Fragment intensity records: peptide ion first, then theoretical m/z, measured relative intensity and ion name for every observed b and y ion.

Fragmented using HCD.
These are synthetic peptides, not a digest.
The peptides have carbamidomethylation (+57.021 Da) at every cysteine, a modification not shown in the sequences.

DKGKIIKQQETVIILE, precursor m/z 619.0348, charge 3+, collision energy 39
148.060 : 10000 <y1>, 244.129 : 1500 <b2>, 261.145 : 6602 <y2>, 301.151 : 500 <b3>, 429.246 : 1700 <b4>, 456.287 : 200 <b8++>, 520.317 : 400 <b9++>, 542.330 : 2200 <b5>
584.838 : 800 <b10++>, 635.362 : 2000 <b11++>, 655.414 : 2900 <b6>, 684.896 : 3201 <b12++>, 741.438 : 1200 <b13++>, 783.509 : 500 <b7>, 797.980 : 100 <b14++>, 911.567 : 400 <b8>
1039.626 : 300 <b9>, 1168.668 : 300 <b10>

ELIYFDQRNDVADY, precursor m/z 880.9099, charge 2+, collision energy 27
182.081 : 2700 <y1>, 243.134 : 10000 <b2>, 297.108 : 2400 <y2>, 356.218 : 3501 <b3>, 368.145 : 1100 <y3>, 519.281 : 700 <b4>, 590.293 : 700 <b9++>, 647.807 : 700 <b10++>
980.443 : 1400 <y8>, 1095.470 : 2000 <y9>, 1242.539 : 3301 <y10>, 1294.606 : 1300 <b10>, 1393.675 : 1899 <b11>, 1405.602 : 3899 <y11>, 1464.712 : 1200 <b12>, 1518.686 : 900 <y12>

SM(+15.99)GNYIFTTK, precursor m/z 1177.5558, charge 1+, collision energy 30
235.075 : 1000 <b2>, 248.160 : 1801 <y2>, 349.208 : 2400 <y3>, 406.139 : 1801 <b4>, 496.277 : 10000 <y4>, 569.202 : 4700 <b5>, 609.361 : 3701 <y5>, 682.286 : 1300 <b6>
772.424 : 1600 <y6>, 829.355 : 700 <b7>, 886.467 : 600 <y7>, 943.488 : 1500 <y8>

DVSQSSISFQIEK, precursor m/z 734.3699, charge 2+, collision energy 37
147.113 : 2900 <y1>, 215.103 : 10000 <b2>, 276.155 : 2500 <y2>, 302.135 : 1500 <b3>, 389.239 : 4900 <y3>, 430.193 : 400 <b4>, 517.225 : 400 <b5>, 517.298 : 3401 <y4>
664.366 : 3301 <y5>, 751.398 : 8599 <y6>, 864.483 : 2600 <y7>, 951.515 : 3501 <y8>, 1038.547 : 6299 <y9>, 1166.605 : 300 <y10>, 1253.637 : 1100 <y11>

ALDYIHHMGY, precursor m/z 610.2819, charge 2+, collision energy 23
182.081 : 10000 <y1>, 185.128 : 1200 <b2>, 239.103 : 500 <y2>, 300.155 : 1500 <b3>, 370.143 : 300 <y3>, 460.708 : 500 <y7++>, 463.219 : 800 <b4>, 491.234 : 800 <b8++>
507.202 : 1000 <y4>, 518.221 : 2100 <y8++>, 519.745 : 5000 <b9++>, 574.763 : 900 <y9++>, 576.303 : 400 <b5>, 644.261 : 1700 <y5>, 713.362 : 500 <b6>, 757.345 : 1100 <y6>
850.421 : 1000 <b7>, 920.408 : 1000 <y7>, 981.461 : 400 <b8>, 1035.435 : 2900 <y8>, 1038.483 : 8501 <b9>

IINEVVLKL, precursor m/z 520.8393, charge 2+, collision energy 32
132.102 : 3701 <y1>, 227.175 : 4500 <b2>, 260.197 : 5098 <y2>, 341.218 : 1000 <b3>, 373.281 : 3301 <y3>, 464.297 : 200 <y8++>, 472.349 : 2600 <y4>, 569.329 : 900 <b5>
571.418 : 2100 <y5>, 668.398 : 1000 <b6>, 700.460 : 1200 <y6>, 781.482 : 100 <b7>, 814.503 : 10000 <y7>, 927.587 : 2500 <y8>

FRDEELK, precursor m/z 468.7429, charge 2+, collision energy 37
147.113 : 4299 <y1>, 260.197 : 2000 <y2>, 274.627 : 200 <b4++>, 304.177 : 800 <b2>, 339.148 : 200 <b5++>, 419.204 : 1500 <b3>, 518.282 : 200 <y4>, 548.246 : 3799 <b4>
633.309 : 400 <y5>, 677.289 : 10000 <b5>, 790.373 : 1000 <b6>

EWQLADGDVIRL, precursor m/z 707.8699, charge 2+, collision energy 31
132.102 : 500 <y1>, 288.203 : 1600 <y2>, 316.129 : 1700 <b2>, 401.287 : 800 <y3>, 444.188 : 2900 <b3>, 500.355 : 1700 <y4>, 550.309 : 100 <y10++>, 557.272 : 500 <b4>
615.382 : 500 <y5>, 628.309 : 200 <b5>, 672.404 : 4500 <y6>, 787.431 : 6099 <y7>, 858.468 : 10000 <y8>, 971.552 : 6699 <y9>, 1099.611 : 2400 <y10>

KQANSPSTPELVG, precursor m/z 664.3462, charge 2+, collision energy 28
175.108 : 4399 <y2>, 288.192 : 700 <y3>, 328.198 : 500 <b3>, 442.241 : 700 <b4>, 456.233 : 600 <b9++>, 514.287 : 3301 <y5>, 520.754 : 4299 <b10++>, 529.273 : 2500 <b5>
577.296 : 4900 <b11++>, 615.335 : 300 <y6>, 626.326 : 400 <b6>, 626.830 : 1500 <b12++>, 713.358 : 900 <b7>, 799.420 : 700 <y8>, 814.405 : 8398 <b8>, 886.452 : 200 <y9>
1040.501 : 10000 <b10>, 1153.585 : 7900 <b11>

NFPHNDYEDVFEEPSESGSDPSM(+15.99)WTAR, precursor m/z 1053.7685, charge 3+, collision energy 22
246.156 : 200 <y2>, 347.204 : 300 <y3>, 432.705 : 800 <y7++>, 566.720 : 400 <b9++>, 616.254 : 400 <b10++>, 670.283 : 300 <y12++>, 689.789 : 400 <b11++>, 754.310 : 1300 <b12++>
762.325 : 10000 <y14++>, 818.831 : 2200 <b13++>, 826.846 : 1500 <y15++>, 864.403 : 3101 <y7>, 891.368 : 300 <y16++>, 964.902 : 1100 <y17++>, 975.395 : 800 <b16++>, 979.430 : 800 <y8>
1017.406 : 300 <b8>, 1018.911 : 300 <b17++>, 1066.462 : 900 <y9>, 1090.938 : 300 <b19++>, 1123.484 : 1801 <y10>, 1132.433 : 400 <b9>, 1148.451 : 800 <b20++>, 1210.516 : 2000 <y11>
1231.501 : 3101 <b10>, 1339.558 : 300 <y12>, 1378.570 : 800 <b11>, 1426.590 : 400 <y13>, 1507.612 : 1300 <b12>, 1523.643 : 3201 <y14>, 1636.655 : 3501 <b13>, 1652.686 : 200 <y15>

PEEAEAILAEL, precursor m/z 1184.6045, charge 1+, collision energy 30
227.103 : 1801 <b2>, 356.145 : 4900 <b3>, 427.182 : 4299 <b4>, 556.225 : 3899 <b5>, 627.262 : 10000 <b6>, 740.346 : 4800 <b7>, 853.430 : 1500 <b8>

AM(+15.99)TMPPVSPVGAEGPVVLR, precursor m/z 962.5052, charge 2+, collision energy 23
175.119 : 100 <y1>, 219.080 : 200 <b2>, 288.203 : 200 <y2>, 320.127 : 900 <b3>, 451.168 : 1500 <b4>, 548.221 : 200 <b5>, 640.414 : 300 <y6>, 737.425 : 10000 <y15++>
744.342 : 700 <b7>, 802.945 : 400 <y16++>, 831.374 : 600 <b8>, 853.469 : 300 <y17++>, 897.515 : 200 <y9>, 1093.636 : 800 <y11>, 1180.668 : 1000 <y12>, 1376.790 : 400 <y14>
1473.842 : 2600 <y15>

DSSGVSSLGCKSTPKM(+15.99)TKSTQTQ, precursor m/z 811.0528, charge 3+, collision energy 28
147.076 : 5000 <y1>, 203.066 : 2084 <b2>, 248.124 : 3750 <y2>, 347.120 : 5000 <b4>, 376.183 : 417 <y3>, 446.188 : 3750 <b5>, 533.220 : 1250 <b6>, 583.298 : 1666 <y10++>
741.385 : 1250 <y13++>, 821.400 : 1250 <y14++>, 849.911 : 3750 <y15++>, 906.453 : 1666 <y16++>, 940.440 : 833 <y8>, 949.969 : 2917 <y17++>, 993.485 : 10000 <y18++>, 1043.019 : 1250 <y19++>
1071.530 : 833 <y20++>, 1092.517 : 833 <b21++>, 1115.046 : 1250 <y21++>, 1165.588 : 833 <y10>